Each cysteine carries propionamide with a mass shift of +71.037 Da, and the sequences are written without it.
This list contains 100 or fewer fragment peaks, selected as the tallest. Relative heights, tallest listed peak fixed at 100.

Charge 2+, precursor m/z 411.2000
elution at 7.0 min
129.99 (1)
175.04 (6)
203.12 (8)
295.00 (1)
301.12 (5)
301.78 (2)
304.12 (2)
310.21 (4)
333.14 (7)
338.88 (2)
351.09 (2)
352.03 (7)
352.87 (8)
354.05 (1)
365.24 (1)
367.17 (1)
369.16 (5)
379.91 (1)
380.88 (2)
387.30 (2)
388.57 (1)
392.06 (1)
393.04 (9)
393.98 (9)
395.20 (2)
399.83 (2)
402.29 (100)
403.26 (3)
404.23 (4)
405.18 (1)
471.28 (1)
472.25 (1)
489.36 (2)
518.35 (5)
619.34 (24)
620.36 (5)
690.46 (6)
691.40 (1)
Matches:
1) MATNASAR	0.99
Modifications: none; Elemental formula: C31H56N12O12S; Precursor mass error: -0.8 ppm; Explained intensity: 69%; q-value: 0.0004; Observed mass: 820.385 Da
Marked peaks:
y3: 333.14
y4: 404.23
y5: 518.35
y6: 619.34
y6++: 310.21
y7: 690.46
b2: 203.12
b3: 304.12
b5: 489.36
precursor-H2O++: 402.29
y4 M+1: 405.18
y6 M+1: 620.36
y7 M+1: 691.40

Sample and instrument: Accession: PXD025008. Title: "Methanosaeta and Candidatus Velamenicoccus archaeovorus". Recorded for this sample: run type: fraction series; organism: Methanosaeta and Candidatus Velamenicoccus archaeovorus (enrichment culture); material: cells; medium: methanogenic medium with limonene as carbon source; extract: 10 000 S pellet (10kS cells); fraction: gel slice 04. For digestion, trypsin was used. Instrument = LTQ Orbitrap Velos; fragmentation = CID. Fragments were measured at unit resolution, so match them within 0.5 m/z.